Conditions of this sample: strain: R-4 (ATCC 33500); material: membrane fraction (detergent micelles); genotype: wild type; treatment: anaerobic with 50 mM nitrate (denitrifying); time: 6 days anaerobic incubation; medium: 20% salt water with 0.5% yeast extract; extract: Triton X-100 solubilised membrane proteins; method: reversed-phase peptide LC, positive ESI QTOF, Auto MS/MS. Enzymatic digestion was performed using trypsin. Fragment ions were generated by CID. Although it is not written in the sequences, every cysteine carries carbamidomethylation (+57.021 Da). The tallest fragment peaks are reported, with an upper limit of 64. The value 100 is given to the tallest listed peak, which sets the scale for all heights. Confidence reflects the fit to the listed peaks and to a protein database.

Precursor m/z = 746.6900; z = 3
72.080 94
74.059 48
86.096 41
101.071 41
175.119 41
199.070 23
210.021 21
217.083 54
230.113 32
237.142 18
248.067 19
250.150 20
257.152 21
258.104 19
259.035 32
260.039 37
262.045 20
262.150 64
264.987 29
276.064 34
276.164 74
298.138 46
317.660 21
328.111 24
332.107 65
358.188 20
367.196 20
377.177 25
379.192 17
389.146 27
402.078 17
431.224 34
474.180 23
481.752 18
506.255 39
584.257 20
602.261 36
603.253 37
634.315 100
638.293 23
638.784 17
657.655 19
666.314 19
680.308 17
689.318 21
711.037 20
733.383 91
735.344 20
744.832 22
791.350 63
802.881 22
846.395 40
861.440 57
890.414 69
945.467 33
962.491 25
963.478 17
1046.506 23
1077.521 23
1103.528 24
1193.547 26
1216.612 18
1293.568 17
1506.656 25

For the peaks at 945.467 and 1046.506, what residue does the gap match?
gap=101.039; residue=threonine (T); residue mass=101.048

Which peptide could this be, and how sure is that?
[+42.0106]-SSEQKPFVTDDTQVQTETR (near certain)

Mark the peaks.
175.119 -> y1; 276.164 -> y2; 506.255 -> y4; 634.315 -> y5; 317.660 -> y5++; 733.383 -> y6; 367.196 -> y6++; 861.440 -> y7; 431.224 -> y7++; 962.491 -> y8; 481.752 -> y8++; 1077.521 -> y9; 1293.568 -> y11; 217.083 -> b2; 474.180 -> b4; 846.395 -> b7; 945.467 -> b8; 1046.506 -> b9; 638.784 -> b11++; 689.318 -> b12++; 802.881 -> b14++; 358.188 -> y6-H2O++; 638.293 -> y11-H2O++; 199.070 -> b2-H2O; 328.111 -> b3-H2O; 584.257 -> b5-H2O; 680.308 -> b12-H2O++; 744.832 -> b13-NH3++; 230.113 -> int(TQ); 332.107 -> int(TDD); 72.080 -> imm V; 74.059 -> imm T; 101.071 -> imm Q

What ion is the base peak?
The signal at m/z 634.315 is annotated y5: the last 5 residues (QTETR), charge 1+.

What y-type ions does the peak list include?
y1, y2, y4, y5, y6, y7, y8, y9 and y11.

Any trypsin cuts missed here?
Missed sites: 0.

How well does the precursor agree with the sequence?
The calculated value is m/z 746.6889, and the resulting error is +1.5 ppm.